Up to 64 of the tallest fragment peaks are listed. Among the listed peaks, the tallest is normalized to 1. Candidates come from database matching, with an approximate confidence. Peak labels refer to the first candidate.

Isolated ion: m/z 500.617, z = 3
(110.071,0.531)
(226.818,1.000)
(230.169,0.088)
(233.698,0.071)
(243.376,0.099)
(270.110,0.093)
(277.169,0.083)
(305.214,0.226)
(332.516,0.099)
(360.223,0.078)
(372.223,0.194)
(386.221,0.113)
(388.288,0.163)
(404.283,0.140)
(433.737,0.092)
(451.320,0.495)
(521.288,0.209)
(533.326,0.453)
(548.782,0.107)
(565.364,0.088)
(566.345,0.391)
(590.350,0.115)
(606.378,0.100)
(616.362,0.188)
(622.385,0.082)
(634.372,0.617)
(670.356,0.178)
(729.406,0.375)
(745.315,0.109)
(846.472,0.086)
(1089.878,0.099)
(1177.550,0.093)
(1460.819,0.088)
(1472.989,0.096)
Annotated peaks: 634.372 = b3 | 110.071 = imm. H | 451.320 = y1 | 533.326 = b2 | 566.345 = y2 | 729.406 = y3 | 305.214 = whole tag | 616.362 = b3-H2O | 404.283 = b1 | 386.221 = b4 2+ | 548.782 = y6 2+ | 606.378 = a3 | 433.737 = y4 2+
Candidates, best first:
#1 [TMTpro]-VQ[Deamidated]THYDK[TMTpro]	firm, 99%
Mods: a TMTpro tag on the N-terminus, deamidation on Q2 and a TMTpro tag on K7 | Chemical formula: C55[13C]14H108N12[15N]4O20 | Theoretical neutral mass: 1498.8277 Da | Intensity explained: 54% | Bonds covered: 6 of 6 | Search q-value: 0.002 | Precursor neutral mass: 1498.829 Da

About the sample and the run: Digestion: trypsin. Source instrument: Orbitrap Fusion Lumos.